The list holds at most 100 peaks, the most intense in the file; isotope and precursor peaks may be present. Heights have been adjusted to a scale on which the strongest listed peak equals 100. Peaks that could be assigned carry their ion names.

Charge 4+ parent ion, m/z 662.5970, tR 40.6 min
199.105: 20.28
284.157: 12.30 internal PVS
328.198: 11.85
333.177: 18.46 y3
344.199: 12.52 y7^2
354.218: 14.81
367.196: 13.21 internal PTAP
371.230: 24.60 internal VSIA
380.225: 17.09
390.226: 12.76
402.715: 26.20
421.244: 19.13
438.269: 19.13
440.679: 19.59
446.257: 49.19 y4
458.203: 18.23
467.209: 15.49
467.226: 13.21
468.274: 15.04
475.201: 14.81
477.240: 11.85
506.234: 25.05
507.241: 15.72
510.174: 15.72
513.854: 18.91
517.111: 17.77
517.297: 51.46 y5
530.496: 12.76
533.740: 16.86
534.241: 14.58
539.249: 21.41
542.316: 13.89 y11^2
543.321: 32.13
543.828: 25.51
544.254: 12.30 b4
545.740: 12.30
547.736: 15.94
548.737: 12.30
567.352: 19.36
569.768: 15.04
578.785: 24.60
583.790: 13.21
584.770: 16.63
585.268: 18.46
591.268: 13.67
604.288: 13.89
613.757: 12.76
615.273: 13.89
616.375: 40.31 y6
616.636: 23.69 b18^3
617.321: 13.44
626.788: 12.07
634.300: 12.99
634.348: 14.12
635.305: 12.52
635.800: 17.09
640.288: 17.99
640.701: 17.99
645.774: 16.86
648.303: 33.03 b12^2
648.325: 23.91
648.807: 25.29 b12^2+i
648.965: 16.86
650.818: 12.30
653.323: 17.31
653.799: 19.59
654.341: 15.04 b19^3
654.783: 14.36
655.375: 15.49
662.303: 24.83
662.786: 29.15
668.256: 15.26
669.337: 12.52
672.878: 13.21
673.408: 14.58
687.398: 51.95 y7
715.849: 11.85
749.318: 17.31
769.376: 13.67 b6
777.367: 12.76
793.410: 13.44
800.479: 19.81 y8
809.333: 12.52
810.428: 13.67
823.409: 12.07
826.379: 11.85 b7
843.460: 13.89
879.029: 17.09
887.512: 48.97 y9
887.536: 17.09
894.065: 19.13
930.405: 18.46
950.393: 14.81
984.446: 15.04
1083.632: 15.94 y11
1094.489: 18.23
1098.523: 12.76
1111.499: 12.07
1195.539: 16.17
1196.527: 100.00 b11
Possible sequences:
* DHYKPQGPSDAVPTAPVSIAVALADK (very high)
Modified residues: none
Theoretical neutral mass: 2646.3653 Da
Precursor error: -2.4 ppm
Share of listed intensity explained: 32%
Backbone bonds with an ion: 13 of 25
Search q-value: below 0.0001
Source protein: Glycine--tRNA ligase beta subunit (glyS, A0A0H3C804)
Protein positions: 421-446
Stretches of unproven order: D1-K4, P5-Q6, P8-A11, P13-A15, P16-V17, A24-K26

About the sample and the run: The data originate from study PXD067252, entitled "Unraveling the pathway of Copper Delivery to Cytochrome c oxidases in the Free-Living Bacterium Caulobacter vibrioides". Biological source: Caulobacter vibrioides NA1000. Sample details: strain: NA1000; material: whole cells. Protease for the digest: trypsin. For these measurements the instrument was timsTOF Pro.